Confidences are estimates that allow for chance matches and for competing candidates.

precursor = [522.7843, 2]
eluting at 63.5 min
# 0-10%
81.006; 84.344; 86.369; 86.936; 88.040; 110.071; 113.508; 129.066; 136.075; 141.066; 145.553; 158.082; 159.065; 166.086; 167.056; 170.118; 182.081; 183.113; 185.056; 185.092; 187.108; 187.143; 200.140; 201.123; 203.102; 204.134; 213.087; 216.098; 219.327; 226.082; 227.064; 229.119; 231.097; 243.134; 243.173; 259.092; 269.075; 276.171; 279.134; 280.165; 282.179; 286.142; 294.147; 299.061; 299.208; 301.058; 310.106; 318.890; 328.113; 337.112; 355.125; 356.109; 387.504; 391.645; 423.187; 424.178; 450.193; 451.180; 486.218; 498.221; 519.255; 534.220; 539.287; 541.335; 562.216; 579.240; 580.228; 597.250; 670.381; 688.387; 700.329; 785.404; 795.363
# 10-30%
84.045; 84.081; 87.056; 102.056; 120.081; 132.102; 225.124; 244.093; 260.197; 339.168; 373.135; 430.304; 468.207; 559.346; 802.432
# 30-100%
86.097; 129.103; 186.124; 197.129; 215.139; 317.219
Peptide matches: {"ELNEEIGKL": 0.99}
PTMs: none | Chemical formula: C45H77N11O17 | Mass error: +4.0 ppm | Share of listed intensity explained: 67% | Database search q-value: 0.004
Peaks accounted for:
imm. L/I: 86.097
a2+: 215.139
internal GK: 186.124
y3+: 317.219
y7+: 802.432
b3-H2O+: 339.168
internal NE: 244.093
y4+: 430.304
internal NEE: 373.135
b2-H2O+: 225.124
y2+: 260.197
b4-H2O+: 468.207
y1+: 132.102
a1+: 102.056
imm. K-NH3: 84.081
imm. N: 87.056
y5+: 559.346
imm. E-H2O: 84.045
y3-H2O+: 299.208
y6+: 688.387
internal NE-H2O: 226.082
b2+: 243.134
b5-H2O+: 597.250
y5-H2O+: 541.335
b4+: 486.218
internal EE: 259.092
internal NE-CO: 216.098
internal NEE-H2O: 355.125
y7-NH3+: 785.404
y6-H2O+: 670.381
internal EE-CO: 231.097
y2-NH3+: 243.173

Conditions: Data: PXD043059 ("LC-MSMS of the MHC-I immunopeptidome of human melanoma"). The sample material stems from Homo sapiens. The sample: extract: MHC class I immunoprecipitated peptides. Take into account that no protease digestion was applied to these peptides. The instrument in this experiment was orbitrap.